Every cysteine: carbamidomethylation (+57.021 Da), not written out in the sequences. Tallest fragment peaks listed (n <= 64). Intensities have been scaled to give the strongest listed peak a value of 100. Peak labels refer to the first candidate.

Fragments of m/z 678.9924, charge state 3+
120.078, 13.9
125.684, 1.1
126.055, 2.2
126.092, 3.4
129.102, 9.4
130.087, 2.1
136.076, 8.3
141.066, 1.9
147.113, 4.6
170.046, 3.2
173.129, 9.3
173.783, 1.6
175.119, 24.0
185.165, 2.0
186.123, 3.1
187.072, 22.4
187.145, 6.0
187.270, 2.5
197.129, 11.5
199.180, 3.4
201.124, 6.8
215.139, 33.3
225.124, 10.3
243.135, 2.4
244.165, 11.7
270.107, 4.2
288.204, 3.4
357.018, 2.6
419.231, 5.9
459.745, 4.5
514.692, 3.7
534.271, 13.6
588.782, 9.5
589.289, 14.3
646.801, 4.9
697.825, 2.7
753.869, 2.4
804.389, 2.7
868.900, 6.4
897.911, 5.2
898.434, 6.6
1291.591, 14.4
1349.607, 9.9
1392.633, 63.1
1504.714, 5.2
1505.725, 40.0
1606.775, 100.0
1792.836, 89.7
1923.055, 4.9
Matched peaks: y_1 175.119 | internal GE 187.072 | a_2 215.139 | b_2-H2O 225.124 | b_2 243.135 | y_7^2+ 459.745 | y_4 534.271 | y_9^2+ 588.782 | y_10 1291.591 | y_11 1392.633 | y_12 1505.725 | y_13 1606.775 | y_15 1792.836
Interpretation: ELGETLTDEELRDMIDR
Conf.: 0.99
Molecular formula: C83H139N23O34S
Theoretical neutral mass: 2033.9575 Da
Taxon: Plasmodium falciparum
Order not fixed by the main ion series: E1-L2, G3-E4, L11-D13, M14-D16

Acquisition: Source species: Plasmodium falciparum 3D7. The digesting enzyme was trypsin. Tandem mass spectra were obtained on Q Exactive.